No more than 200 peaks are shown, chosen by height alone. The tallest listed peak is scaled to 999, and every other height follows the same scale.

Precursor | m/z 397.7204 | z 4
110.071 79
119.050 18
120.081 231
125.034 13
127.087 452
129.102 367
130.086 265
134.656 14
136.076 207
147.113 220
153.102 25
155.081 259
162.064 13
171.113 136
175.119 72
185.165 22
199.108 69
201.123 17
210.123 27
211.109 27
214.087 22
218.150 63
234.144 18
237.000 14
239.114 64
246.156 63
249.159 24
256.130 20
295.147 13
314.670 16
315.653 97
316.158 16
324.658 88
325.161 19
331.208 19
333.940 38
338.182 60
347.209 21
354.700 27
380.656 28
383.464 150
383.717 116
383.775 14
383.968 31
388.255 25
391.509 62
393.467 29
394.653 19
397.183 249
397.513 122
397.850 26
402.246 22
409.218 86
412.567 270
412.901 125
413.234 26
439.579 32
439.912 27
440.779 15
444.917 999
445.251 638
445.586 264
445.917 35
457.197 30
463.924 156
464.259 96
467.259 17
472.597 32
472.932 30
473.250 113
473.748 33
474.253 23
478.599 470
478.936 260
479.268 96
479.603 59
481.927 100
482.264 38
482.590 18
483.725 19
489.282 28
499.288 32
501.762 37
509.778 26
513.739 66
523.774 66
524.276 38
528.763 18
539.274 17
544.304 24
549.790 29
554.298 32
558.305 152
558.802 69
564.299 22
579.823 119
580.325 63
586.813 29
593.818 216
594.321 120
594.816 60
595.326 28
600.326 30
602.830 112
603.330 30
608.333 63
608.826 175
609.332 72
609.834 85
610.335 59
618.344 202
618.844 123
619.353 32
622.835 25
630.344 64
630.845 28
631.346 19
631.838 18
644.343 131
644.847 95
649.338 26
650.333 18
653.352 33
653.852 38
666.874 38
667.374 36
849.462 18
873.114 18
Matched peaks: y1 (147.113); y2 (218.150); y4 (388.255); y11(2+) (618.344); y11(3+) (412.567); y12(2+) (666.874); y12(3+) (444.917); y12(4+) (333.940); y13(3+) (478.599); y14(4+) (383.464); b2 (155.081); b3 (256.130); y1-18 (129.102); y1-17 (130.086); y2-17 (201.123); a2 (127.087); prec-17(4+) (393.467); VA internal (171.113); PT internal (199.108); y14(4+) 13C (383.717); y14(4+) 13C2 (383.968); y11(3+) 13C (412.901); y11(3+) 13C2 (413.234); y12(3+) 13C (445.251); y12(3+) 13C2 (445.586); y12(3+) 13C3 (445.917); y13(3+) 13C (478.936); y13(3+) 13C2 (479.268); y13(3+) 13C3 (479.603); y11(2+) 13C (618.844); y12(2+) 13C (667.374)
ID: GPTPPERPRPDVAAK
Confidence in the match: 99%
Could also be: none close
Chemical formula: C69H114N22O21 | Mass error: -0.2 ppm | Explained intensity: 53% | Protein's organism: Paracoccus denitrificans

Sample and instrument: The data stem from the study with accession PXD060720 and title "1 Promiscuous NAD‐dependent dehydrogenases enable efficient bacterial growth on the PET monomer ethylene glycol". Species of origin: Paracoccus denitrificans SD1. Recorded for this sample: material: cells. The peptides come from proteins digested with trypsin. Acquisition: HCD on Orbitrap Exploris 480.